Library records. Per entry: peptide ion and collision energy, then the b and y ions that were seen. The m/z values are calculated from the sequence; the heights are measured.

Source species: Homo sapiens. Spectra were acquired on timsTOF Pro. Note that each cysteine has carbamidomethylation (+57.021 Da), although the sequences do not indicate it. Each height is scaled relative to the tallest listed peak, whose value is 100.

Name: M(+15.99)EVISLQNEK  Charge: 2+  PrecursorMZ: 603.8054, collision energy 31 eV
ion 276.155: 42 y2
ion 277.085: 47 b2
ion 376.154: 51 b3
ion 390.198: 34 y3
ion 489.238: 15 b4
ion 518.257: 76 y4
ion 576.270: 16 b5
ion 631.341: 47 y5
ion 718.373: 100 y6
ion 831.457: 76 y7
ion 930.525: 52 y8

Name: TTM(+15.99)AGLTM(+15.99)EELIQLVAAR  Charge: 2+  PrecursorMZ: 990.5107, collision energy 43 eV
ion 246.156: 63 y2
ion 317.193: 100 y3
ion 350.138: 31 b3
ion 416.262: 31 y4
ion 421.175: 58 b4
ion 478.197: 53 b5
ion 529.346: 10 y5
ion 591.281: 44 b6
ion 657.404: 54 y6
ion 692.328: 35 b7
ion 770.488: 45 y7
ion 883.572: 49 y8
ion 968.406: 28 b9
ion 1097.449: 46 b10
ion 1141.658: 50 y10
ion 1210.533: 42 b11
ion 1288.693: 28 y11
ion 1323.617: 48 b12
ion 1389.741: 37 y12

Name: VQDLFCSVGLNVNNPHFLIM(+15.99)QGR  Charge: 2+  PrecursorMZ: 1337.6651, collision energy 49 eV
ion 360.199: 62 y3
ion 456.245: 51 b4
ion 620.318: 70 y5
ion 880.471: 34 y7
ion 949.445: 28 b8
ion 1006.466: 26 b9
ion 1119.550: 42 b10
ion 1228.625: 23 y10
ion 1332.662: 100 b12
ion 1342.668: 41 y11